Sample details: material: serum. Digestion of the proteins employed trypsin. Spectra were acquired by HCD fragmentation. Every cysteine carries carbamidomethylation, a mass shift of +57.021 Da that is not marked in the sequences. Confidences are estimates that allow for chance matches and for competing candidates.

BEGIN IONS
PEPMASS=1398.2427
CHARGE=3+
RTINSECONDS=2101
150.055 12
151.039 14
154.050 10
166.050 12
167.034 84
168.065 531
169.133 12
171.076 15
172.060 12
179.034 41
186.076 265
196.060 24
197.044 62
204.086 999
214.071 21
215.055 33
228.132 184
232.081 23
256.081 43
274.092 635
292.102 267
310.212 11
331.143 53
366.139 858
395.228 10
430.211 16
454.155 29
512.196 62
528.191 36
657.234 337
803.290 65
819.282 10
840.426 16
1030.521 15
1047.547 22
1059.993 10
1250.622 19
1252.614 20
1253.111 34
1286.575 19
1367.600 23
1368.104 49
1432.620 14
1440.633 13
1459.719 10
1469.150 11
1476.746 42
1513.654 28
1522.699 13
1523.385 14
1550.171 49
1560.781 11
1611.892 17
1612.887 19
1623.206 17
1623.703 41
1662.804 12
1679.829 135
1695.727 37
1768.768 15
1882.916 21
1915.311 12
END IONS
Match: unidentified
Measured neutral mass: 4191.706 Da